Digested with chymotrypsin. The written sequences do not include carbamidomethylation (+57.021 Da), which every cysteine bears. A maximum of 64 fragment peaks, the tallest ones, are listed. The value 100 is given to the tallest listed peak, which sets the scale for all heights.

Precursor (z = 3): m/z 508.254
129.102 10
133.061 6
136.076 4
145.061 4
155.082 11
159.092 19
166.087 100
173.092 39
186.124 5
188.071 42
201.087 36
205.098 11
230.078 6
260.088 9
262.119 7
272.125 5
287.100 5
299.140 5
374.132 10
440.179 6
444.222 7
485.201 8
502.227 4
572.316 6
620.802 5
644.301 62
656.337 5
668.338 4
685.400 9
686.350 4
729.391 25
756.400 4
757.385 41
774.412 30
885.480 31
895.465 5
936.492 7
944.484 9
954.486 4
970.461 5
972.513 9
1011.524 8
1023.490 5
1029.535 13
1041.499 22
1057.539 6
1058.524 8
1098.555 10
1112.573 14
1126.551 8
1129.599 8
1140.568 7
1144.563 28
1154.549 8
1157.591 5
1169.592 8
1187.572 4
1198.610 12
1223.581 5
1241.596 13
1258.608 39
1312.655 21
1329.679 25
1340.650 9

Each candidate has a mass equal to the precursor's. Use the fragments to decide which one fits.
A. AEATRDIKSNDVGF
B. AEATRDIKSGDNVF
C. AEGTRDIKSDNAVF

AEATRDIKSGDNVF, listed as B. The counts of b and y ions that match are 7 for A, 10 for B and 4 for C.

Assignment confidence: 99%
Peak annotations:
mz,ion
145.061,internal SG
166.087,y1
173.092,a2
201.087,b2
230.078,internal DN
260.088,internal SGD
272.125,b3
287.100,internal GDN
374.132,internal SGDN
444.222,internal ATRD
620.802,b12-18^2
644.301,b6
729.391,a7
757.385,b7
885.480,b8
972.513,b9
1011.524,b10-18
1029.535,b10
1126.551,b11-18
1144.563,b11
1258.608,b12
1340.650,b13-17